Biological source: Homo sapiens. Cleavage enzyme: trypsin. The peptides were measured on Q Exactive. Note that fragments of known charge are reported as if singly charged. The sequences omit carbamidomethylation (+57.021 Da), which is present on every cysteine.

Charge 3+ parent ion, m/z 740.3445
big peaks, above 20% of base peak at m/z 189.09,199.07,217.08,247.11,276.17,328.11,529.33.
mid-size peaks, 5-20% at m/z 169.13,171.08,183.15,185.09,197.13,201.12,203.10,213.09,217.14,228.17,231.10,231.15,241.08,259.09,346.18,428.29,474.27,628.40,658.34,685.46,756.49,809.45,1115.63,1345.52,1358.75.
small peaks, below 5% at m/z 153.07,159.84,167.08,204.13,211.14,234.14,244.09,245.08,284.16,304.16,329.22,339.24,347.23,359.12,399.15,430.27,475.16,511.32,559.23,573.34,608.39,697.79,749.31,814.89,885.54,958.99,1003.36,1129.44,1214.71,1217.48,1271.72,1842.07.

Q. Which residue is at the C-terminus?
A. Methionine, i.e. M.

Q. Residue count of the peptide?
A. 19 residues long.

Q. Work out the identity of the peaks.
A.
ion	m/z
y2 +PM	247.11
y3 +V	346.18
y4 +K	474.27
y5 +V	573.34
b2 +DT	217.08
b4 +EE	475.16
b8	1003.36
b11 +VDQ	1345.52
b2-18	199.07
b3-18	328.11
a2	189.09
int VP-28	169.13
int TT-18	185.09
int VP	197.13
int VT	201.12
int TT	203.10
int TE-18	213.09
int VK	228.17
int TE	231.10
int EE-18	241.08
int DQ	244.09
int ED	245.08
int EE	259.09
int TVK	329.22
int TVKV	428.29
int TTVK	430.27

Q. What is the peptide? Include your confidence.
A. DTEEEDFHVDQVTTVKVPM, confident

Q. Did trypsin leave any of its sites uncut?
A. 1: after K16.

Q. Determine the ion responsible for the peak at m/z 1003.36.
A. The signal at m/z 1003.36 corresponds to b8, namely the first 8 residues (DTEEEDFH), charge 1+.